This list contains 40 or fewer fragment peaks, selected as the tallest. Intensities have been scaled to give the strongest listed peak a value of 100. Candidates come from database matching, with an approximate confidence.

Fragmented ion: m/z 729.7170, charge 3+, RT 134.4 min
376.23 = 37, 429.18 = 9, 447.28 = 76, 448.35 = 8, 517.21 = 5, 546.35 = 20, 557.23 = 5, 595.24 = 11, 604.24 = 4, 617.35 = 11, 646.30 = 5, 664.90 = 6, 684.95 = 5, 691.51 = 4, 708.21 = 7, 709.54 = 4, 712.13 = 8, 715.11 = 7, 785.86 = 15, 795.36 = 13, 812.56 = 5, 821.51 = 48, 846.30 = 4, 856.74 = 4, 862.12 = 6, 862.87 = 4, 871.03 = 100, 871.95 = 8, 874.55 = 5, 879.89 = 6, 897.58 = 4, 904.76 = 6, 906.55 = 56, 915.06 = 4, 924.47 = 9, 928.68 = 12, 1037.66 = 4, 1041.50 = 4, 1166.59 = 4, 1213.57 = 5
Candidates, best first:
  DTLVQGLNEAGDDLEAVAK[+229.1629] - probable, 90%
Mods: a TMT 6/10/11-plex tag on K19
Error: +1.0 ppm
Bonds covered: 8 of 18
Protein: eIF5-mimic protein 1 (BZW2, Q9Y6E2)
Residues: 32-50
Neutral mass: 2186.129 Da
Fragment assignments:
376.23 → y1
429.18 → b4
447.28 → y2
448.35 → y2 iso1
546.35 → y3
557.23 → b5
617.35 → y4
785.86 → b15 2+
821.51 → b16 2+
871.03 → b17 2+
879.89 → y15 2+
897.58 → b18-H2O 2+
906.55 → b18 2+
1041.50 → b10
1213.57 → b12

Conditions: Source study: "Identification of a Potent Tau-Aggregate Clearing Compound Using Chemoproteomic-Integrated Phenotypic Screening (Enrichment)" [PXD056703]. Organism: Homo sapiens. Sample details: strain: SH-SY5Y; material: cell lysate; extract: streptavidin enrichment of probe-labelled proteins. The proteins underwent trypsin digestion. The mass spectrometer used was Orbitrap Fusion Lumos, with CID as the fragmentation method. Expect fragment mass errors of up to 0.5 m/z.